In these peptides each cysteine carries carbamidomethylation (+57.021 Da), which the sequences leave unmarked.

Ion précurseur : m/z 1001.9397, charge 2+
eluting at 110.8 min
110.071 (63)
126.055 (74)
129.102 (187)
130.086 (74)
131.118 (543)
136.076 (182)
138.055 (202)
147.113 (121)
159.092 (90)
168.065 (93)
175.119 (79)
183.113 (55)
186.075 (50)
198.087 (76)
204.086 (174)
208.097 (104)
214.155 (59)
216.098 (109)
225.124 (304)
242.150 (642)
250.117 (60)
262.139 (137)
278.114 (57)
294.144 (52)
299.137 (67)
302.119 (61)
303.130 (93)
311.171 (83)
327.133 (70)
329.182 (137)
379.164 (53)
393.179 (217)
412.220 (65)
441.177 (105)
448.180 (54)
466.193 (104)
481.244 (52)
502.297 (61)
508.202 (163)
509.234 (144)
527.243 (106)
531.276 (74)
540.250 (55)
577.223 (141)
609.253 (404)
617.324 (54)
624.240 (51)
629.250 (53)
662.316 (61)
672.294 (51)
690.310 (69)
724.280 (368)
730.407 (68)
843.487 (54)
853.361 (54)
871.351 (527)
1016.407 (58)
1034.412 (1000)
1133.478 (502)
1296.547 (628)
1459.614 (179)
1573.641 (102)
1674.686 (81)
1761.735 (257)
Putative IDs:
1. LQSTNYYVYFDTDMDK: very high, 99%
Monoisotopic mass: 2001.8666 Da
Precursor mass error: -0.9 ppm
Intensity explained: 74%
Backbone bonds with an ion: 14 of 15
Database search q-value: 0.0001
Ions assigned:
mz,ion
129.102,y1-H2O
130.086,y1-NH3
136.076,imm. Y
147.113,y1
198.087,int. QS-H2O
214.155,a2
216.098,int. QS
225.124,b2-NH3
242.150,b2
250.117,int. NY-CO
262.139,y2
278.114,int. NY
299.137,int. YY-CO
303.130,int. STN
311.171,b3-H2O
327.133,int. YY
329.182,b3
393.179,y3
412.220,b4-H2O
441.177,int. NYY
466.193,int. STNY
508.202,y4
527.243,b5-NH3
609.253,y5
690.310,b6-NH3
724.280,y6
853.361,b7-NH3
871.351,y7
1016.407,y8-H2O
1034.412,y8
1133.478,y9
1296.547,y10
1459.614,y11
1573.641,y12
1674.686,y13
1761.735,y14

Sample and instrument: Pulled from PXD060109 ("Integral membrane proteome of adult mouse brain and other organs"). Derived from Mus musculus. Experimental condition: genotype: wild type; material: intestine; extract: integral membrane fraction (carbonate-extracted); time: adult. Digestion: trypsin.